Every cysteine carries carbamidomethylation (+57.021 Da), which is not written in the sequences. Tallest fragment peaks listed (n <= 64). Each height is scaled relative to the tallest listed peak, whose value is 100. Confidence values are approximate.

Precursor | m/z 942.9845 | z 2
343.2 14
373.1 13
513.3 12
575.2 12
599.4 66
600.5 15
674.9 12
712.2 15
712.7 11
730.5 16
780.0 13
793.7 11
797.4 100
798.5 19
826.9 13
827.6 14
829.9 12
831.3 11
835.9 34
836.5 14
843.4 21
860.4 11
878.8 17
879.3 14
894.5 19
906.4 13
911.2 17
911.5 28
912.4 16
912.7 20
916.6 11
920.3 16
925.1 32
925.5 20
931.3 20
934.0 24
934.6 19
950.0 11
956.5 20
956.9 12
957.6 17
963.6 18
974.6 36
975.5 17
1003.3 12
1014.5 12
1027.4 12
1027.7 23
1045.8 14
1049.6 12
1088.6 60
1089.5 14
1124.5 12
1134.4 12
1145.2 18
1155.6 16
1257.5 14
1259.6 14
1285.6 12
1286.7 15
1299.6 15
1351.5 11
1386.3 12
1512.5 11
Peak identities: 599.4 is y5 | 797.4 is y7 | 911.5 is y8 | 1155.6 is y10 | 835.9 is y15^2+ | 730.5 is b7 | 974.6 is b9 | 1088.6 is b10 | 1286.7 is b12 | 894.5 is y8-17 | 843.4 is b8-18 | 956.5 is b9-18 | 934.0 is p-18^2+ | 600.5 is y5 isotope | 798.5 is y7 isotope | 912.4 is y8 isotope | 975.5 is b9 isotope | 1089.5 is b10 isotope
Ranked matches:
1. TLVSSLEMLNPTPEPTR, 0.90
Modifications: none
Chemical formula: C81H137N21O28S
Calculated monoisotopic mass: 1883.9663 Da
Precursor mass error: -6.3 ppm
Share of listed intensity explained: 45%
Bonds covered: 5 of 16
Taxon: Prymnesium parvum

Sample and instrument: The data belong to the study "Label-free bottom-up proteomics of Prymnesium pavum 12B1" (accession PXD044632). The sample comes from Prymnesium parvum. Conditions of this sample: strain: 12B1; material: lyophilized cell pellet; extract: tryptic peptides (urea/SDS lysate). Digestion enzyme: trypsin. The measurements used Orbitrap Fusion as the mass spectrometer and CID for fragmentation. MS2 resolution: low (0.5 m/z tolerance).